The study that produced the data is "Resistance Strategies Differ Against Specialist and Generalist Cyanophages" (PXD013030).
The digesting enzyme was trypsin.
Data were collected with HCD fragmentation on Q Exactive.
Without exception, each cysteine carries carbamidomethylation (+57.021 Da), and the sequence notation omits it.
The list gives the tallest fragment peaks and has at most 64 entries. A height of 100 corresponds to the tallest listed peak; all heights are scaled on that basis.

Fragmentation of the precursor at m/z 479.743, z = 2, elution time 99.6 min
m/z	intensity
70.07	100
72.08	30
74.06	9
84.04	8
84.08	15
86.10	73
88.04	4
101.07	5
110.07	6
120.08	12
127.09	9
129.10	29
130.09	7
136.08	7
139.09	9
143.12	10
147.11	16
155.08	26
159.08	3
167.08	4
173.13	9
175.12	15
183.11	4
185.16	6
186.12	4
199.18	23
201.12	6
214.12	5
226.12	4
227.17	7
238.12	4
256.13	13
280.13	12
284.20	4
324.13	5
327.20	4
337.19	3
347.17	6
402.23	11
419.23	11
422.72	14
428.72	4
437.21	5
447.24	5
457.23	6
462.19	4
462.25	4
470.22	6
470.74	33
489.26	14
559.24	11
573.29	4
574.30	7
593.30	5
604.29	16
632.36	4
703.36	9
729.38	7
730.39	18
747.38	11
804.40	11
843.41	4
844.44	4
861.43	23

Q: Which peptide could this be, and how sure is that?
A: PGTVDSPGTK
ID confidence: almost certain, 99%
Competing matches: none found

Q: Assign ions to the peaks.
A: 70.07 = imm(P), 72.08 = imm(V), 74.06 = imm(T), 84.08 = imm(K-NH3), 88.04 = imm(D), 127.09 = a2, 129.10 = y1-H2O, 130.09 = y1-NH3, 147.11 = y1, 155.08 = b2, 159.08 = internal GT, 173.13 = internal TV-CO, 183.11 = internal TV-H2O, 201.12 = internal TV, 238.12 = b3-H2O, 256.13 = b3, 337.19 = b4-H2O, 402.23 = y4, 470.22 = b5, 470.74 = prec-H2O(2+), 489.26 = y5, 604.29 = y6, 703.36 = y7, 804.40 = y8, 843.41 = y9-H2O, 861.43 = y9

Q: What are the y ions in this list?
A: y1, y4, y5, y6, y7, y8 and y9.

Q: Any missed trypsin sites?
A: Zero.

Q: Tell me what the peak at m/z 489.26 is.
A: Ion y5 is the peak at m/z 489.26: the last 5 residues (SPGTK), charge 1+.